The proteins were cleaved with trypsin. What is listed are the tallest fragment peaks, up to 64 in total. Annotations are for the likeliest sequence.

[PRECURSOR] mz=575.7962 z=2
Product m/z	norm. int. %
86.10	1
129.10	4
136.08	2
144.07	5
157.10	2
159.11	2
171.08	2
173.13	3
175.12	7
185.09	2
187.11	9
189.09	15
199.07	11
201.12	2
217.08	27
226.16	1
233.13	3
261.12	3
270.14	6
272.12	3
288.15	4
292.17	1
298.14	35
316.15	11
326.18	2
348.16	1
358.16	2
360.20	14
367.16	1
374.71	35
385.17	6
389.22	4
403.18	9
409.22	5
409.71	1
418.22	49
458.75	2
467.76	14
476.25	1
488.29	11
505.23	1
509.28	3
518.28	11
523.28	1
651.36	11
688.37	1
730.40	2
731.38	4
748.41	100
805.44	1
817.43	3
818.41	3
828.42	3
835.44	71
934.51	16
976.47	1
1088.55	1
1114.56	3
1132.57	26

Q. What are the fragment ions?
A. 136.08 [imm Y], 157.10 [int SP-28], 159.11 [int VS-28], 173.13 [int TV-28], 175.12 [y1], 185.09 [int SP], 187.11 [int VS], 189.09 [a2], 199.07 [b2-18], 201.12 [int TV], 217.08 [b2], 233.13 [int PY-28], 261.12 [int PY], 288.15 [a3], 292.17 [int YK], 298.14 [b3-18], 316.15 [b3], 326.18 [y5^2], 348.16 [int SPY], 360.20 [y3], 374.71 [y6^2], 385.17 [b4-18], 389.22 [int PYK], 403.18 [b4], 409.22 [y7-18^2], 409.71 [y7-17^2], 418.22 [y7^2], 458.75 [y8-18^2], 467.76 [y8^2], 476.25 [int SPYK], 488.29 [y4], 509.28 [y9-18^2], 518.28 [y9^2], 651.36 [y5], 731.38 [y6-17], 748.41 [y6], 817.43 [y7-18], 818.41 [y7-17], 835.44 [y7], 934.51 [y8], 976.47 [b9]

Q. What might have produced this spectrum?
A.
  DTVSPYKGQR (99%)

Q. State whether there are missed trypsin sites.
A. missed=1; after K7.

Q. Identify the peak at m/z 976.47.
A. The peak at m/z 976.47 is b9: the first 9 residues (DTVSPYKGQ), charge 1+.

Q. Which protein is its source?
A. Protein disulfide-isomerase (SMACR_00384, A0A8S8ZR77), residues 104 to 113.

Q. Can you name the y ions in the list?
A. y1, y3, y4, y5, y6, y7, y8 and y9.